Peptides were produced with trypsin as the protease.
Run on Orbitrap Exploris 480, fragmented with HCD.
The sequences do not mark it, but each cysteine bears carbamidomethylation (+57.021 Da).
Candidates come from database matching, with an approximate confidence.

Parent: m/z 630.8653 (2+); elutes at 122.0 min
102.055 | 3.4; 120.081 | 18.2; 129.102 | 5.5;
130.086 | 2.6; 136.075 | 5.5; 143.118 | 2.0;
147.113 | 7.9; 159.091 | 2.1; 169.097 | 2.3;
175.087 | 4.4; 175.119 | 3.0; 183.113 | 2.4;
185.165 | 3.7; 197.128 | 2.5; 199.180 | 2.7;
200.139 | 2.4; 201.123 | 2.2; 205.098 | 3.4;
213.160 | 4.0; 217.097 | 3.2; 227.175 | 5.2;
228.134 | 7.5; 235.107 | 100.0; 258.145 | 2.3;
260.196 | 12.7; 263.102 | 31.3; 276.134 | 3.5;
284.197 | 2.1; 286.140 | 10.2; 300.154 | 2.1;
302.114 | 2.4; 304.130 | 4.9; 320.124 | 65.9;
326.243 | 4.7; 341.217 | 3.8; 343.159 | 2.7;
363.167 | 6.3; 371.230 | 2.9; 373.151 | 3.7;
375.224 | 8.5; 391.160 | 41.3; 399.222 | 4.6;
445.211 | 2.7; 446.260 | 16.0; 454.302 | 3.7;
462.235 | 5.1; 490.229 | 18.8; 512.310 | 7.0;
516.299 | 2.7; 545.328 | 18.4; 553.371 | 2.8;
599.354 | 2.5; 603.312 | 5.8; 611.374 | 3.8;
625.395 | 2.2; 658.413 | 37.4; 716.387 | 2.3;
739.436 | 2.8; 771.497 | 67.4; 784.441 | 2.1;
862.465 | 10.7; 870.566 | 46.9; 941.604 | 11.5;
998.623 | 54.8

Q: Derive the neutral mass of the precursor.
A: With 1.00728 as the proton mass, (m/z − 1.00728) × 2 = 1259.716 Da.

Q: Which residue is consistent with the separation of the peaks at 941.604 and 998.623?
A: The spacing comes out at 57.019. That corresponds to glycine (G), residue mass 57.021.

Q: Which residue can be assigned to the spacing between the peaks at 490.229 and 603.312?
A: The observed gap, 113.083, agrees with the residue mass of leucine or isoleucine (L/I), 113.084.

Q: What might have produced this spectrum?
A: DFGAVILVADLK, probability 99%

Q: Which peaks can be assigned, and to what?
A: 120.081 [F immonium] | 129.102 [y1-18] | 130.086 [y1-17] | 147.113 [y1] | 185.165 [int VI-28] | 199.180 [int IL-28] | 205.098 [int FG] | 213.160 [int VI] | 227.175 [int IL] | 228.134 [int GAV] | 235.107 [a2] | 260.196 [y2] | 263.102 [b2] | 276.134 [int FGA] | 284.197 [int AVI] | 286.140 [int VAD] | 300.154 [int ADL] | 302.114 [b3-18] | 320.124 [b3] | 326.243 [int VIL] | 341.217 [int GAVI] | 363.167 [a4] | 373.151 [b4-18] | 375.224 [y3] | 391.160 [b4] | 399.222 [int LVAD] | 446.260 [y4] | 462.235 [a5] | 490.229 [b5] | 545.328 [y5] | 603.312 [b6] | 658.413 [y6] | 771.497 [y7] | 870.566 [y8] | 941.604 [y9] | 998.623 [y10]

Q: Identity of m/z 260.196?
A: The annotation at m/z 260.196 is y2, which stands for the last 2 residues (LK), charge 1+.